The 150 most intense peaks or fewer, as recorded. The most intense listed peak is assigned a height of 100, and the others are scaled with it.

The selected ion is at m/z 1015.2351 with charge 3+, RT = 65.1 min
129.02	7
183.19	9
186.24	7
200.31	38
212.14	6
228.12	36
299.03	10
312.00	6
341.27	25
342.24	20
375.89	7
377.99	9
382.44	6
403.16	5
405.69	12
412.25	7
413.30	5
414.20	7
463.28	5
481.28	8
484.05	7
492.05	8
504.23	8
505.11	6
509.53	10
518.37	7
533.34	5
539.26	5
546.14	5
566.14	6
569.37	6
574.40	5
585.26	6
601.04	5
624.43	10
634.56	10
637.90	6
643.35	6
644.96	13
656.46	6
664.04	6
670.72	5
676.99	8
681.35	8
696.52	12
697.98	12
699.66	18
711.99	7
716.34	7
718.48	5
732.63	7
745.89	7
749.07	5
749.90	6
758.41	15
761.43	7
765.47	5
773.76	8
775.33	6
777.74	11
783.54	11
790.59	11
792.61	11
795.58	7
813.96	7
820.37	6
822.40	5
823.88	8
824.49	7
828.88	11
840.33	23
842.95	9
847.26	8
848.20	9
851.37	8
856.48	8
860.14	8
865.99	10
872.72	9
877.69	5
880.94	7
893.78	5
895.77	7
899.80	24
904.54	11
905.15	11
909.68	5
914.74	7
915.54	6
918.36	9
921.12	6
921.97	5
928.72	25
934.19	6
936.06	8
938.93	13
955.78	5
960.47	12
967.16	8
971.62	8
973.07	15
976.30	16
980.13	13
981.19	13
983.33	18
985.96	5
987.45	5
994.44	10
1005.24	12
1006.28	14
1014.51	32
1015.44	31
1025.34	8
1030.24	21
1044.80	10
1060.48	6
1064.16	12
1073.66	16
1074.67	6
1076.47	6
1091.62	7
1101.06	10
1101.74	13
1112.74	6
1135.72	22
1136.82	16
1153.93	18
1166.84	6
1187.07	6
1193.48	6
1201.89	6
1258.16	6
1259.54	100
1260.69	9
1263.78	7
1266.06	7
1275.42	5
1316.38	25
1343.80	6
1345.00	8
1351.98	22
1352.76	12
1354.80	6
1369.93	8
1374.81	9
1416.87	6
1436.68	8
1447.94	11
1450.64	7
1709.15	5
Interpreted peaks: 1135.72 y10, 1447.94 y13, 823.88 y15^2+, 1030.24 y19^2+, 1073.66 y20^2+, 1153.93 y21^2+, 1259.54 y23^2+, 1316.38 y24^2+, 1351.98 y25^2+, 228.12 b2, 341.27 b3, 412.25 b4, 749.07 b14^2+, 842.95 b24^3+, 200.31 a2, 1136.82 y10 isotope
Candidate peptides:
- NIIANPNC[Carbamidomethyl]STAQLVVALKPLHEAATIKR via the M+1 peak, probability 85%
- none of these, probability 15%
PTMs: carbamidomethylation on C8
Molecular formula: C133H228N40O39S
Explained intensity: 24%
Order taken from the database: N1-I2, P6-N7, T10-L13, A16-K18, P19-A24, T25-R28

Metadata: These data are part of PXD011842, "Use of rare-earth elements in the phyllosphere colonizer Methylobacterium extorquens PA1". The biological source of the sample is Methylorubrum extorquens PA1. Conditions of this sample: strain: PA1; material: bacterial cells. Protein digestion was performed with trypsin. How were the spectra acquired? On Orbitrap Fusion, using HCD. Fragments were measured at unit resolution, so match them within 0.5 m/z.